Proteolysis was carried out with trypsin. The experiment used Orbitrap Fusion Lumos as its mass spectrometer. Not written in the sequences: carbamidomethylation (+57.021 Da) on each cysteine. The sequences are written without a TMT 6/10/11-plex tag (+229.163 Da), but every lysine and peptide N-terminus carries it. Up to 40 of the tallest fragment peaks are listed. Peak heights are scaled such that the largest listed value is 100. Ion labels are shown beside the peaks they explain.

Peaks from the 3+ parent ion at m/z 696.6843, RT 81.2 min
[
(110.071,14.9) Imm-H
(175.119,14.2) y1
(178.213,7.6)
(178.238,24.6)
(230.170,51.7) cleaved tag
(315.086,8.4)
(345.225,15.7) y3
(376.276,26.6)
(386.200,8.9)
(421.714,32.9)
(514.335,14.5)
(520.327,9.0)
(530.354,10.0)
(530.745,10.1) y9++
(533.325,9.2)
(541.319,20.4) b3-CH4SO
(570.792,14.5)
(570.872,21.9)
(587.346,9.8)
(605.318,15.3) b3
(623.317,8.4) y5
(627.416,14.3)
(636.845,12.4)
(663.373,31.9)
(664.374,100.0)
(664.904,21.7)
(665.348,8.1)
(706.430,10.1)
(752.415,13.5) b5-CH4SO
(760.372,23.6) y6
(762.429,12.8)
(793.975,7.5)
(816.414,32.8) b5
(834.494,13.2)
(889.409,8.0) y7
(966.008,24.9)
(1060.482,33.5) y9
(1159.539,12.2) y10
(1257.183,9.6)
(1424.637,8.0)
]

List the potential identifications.
IM[Oxidation]DPNIVGNEHYDVAR
Probability: 0.99
Also possible: n/a

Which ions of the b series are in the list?
b3 and b5.

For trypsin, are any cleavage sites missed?
None present.